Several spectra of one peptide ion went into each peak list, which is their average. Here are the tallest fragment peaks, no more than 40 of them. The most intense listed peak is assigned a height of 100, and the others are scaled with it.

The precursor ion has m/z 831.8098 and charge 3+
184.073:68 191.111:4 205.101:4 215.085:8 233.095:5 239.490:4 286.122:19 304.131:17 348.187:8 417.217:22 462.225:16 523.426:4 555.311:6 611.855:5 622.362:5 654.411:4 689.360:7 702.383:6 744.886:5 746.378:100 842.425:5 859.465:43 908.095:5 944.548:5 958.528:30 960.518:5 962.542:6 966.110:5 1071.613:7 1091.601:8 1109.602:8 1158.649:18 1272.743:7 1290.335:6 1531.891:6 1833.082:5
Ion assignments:
| m/z | ion |
|---|---|
| 205.101 | a_2 |
| 215.085 | b_2-H2O |
| 233.095 | b_2 |
| 286.122 | b_3-H2O |
| 304.131 | b_3 |
| 348.187 | y_3 |
| 417.217 | b_4 |
| 462.225 | y_4 |
| 689.360 | y_6 |
| 702.383 | b_7 |
| 746.378 | y_7 |
| 842.425 | y_8-NH3 |
| 859.465 | y_8 |
| 958.528 | y_9 |
| 962.542 | b_9 |
| 1071.613 | y_10 |
| 1091.601 | b_10-H2O |
| 1109.602 | b_10 |
| 1158.649 | y_11 |
| 1531.891 | y_14 |
Candidates, best first:
  MTALLATLFFIISLVLGNINSNK (prob. 99%)
Mods: none
Chemical formula: C116H193N27O31S
Calculated mass: 2492.4077 Da
Share of listed intensity explained: 71%
Protein match: Protein-export membrane protein SecG (secG, P0AG99)
Location: 55-77
Species: Escherichia coli
Stretches of unproven order: M1-T2, L5-T7, L8-F9, N18-I19, S21-K23

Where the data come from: Material from Escherichia coli was analysed. Frag. method: HCD.